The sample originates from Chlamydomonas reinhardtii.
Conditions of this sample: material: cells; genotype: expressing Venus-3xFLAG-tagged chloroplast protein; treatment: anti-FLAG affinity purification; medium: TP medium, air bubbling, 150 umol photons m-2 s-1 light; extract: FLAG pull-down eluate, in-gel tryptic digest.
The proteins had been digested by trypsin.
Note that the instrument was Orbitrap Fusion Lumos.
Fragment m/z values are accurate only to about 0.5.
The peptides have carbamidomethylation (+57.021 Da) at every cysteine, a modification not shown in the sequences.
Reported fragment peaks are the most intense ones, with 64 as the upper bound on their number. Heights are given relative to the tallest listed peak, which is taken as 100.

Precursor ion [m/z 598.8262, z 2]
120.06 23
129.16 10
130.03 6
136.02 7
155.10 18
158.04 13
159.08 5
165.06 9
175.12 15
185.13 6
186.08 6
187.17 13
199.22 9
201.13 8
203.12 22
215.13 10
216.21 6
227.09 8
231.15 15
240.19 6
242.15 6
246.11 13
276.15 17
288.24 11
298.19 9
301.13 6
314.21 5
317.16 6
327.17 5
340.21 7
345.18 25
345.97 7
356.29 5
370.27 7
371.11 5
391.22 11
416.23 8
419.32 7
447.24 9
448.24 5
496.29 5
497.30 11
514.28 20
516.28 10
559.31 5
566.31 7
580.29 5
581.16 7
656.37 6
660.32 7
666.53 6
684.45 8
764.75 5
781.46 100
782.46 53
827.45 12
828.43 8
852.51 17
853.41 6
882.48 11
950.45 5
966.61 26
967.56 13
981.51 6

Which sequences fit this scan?
VMNAPGLPELR
ID confidence: firm

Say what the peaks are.
y1-NH3 158.04 | y1 175.12 | a2 203.12 | b2 231.15 | y2 288.24 | y5++ 314.21 | a3 317.16 | b3-H2O 327.17 | b3 345.18 | y7++ 391.22 | b4 416.23 | y4-NH3 497.30 | y4 514.28 | y6 684.45 | y7 781.46 | y7 isotope 782.46 | y8 852.51 | y8 isotope 853.41 | y9 966.61 | y9 isotope 967.56

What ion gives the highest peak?
m/z 781.46 is due to y7, that is, the last 7 residues (PGLPELR), charge 1+.

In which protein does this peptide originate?
Homeobox domain-containing protein (CHLRE_03g174500v5, A0A2K3DXB3), residues 1437 to 1447 (not unique: other genes encoding it, 1).

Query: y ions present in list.
y1, y2, y4, y5, y6, y7, y8 and y9.